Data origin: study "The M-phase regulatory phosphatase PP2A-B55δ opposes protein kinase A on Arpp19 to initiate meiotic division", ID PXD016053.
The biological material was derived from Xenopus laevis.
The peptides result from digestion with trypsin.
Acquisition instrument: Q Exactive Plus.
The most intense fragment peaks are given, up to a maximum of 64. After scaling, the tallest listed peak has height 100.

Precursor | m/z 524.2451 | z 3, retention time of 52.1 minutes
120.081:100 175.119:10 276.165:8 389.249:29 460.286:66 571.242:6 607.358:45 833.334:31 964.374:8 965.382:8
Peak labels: {"120.081": "F immonium", "175.119": "y1", "276.165": "y2", "389.249": "y3", "460.286": "y4", "571.242": "b5", "607.358": "y5", "833.334": "b7", "964.374": "b8", "965.382": "b8 isotope"}
Proposed peptide: KPDDDFDMFALTR, secure, 99%
PTMs: none; Molecular formula: C69H103N17O23S; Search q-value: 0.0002; Taxon: Xenopus laevis; Stretches of unproven order: K1-D5, F6-D7